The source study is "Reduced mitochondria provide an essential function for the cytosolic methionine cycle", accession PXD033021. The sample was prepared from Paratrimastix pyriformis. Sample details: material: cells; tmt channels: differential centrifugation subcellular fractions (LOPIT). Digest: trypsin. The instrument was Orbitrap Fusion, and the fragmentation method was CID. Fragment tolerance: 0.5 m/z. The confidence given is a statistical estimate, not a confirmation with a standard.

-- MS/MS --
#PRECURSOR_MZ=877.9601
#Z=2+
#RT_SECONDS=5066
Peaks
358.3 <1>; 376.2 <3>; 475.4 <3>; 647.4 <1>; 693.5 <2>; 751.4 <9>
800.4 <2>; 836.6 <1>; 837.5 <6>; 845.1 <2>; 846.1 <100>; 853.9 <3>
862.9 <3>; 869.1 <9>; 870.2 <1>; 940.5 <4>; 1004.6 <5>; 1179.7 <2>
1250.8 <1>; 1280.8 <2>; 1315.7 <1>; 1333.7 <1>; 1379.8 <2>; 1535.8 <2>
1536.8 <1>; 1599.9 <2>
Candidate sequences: {"[+229.1629]-QM[+15.9949]AAQNDFEVK[+229.1629]": "99%"}
Formula: C70[13C]8H125N17[15N]2O24S
Theoretical neutral mass: 1753.9075 Da
Bonds covered: 4 of 10
Protein match: Beta-alanine synthase (PAPYR_7641, A0ABQ8UCJ0)
Position in protein: 47-57
Organism: Paratrimastix pyriformis
Neutral mass: 1753.906 Da
Order not shown by the fragments: Q1-A4, Q5-D7, F8-E9
Explained peaks:
376.2 → y1
475.4 → y2
647.4 → b4
751.4 → y4
869.1 → prec-H2O++
1004.6 → b7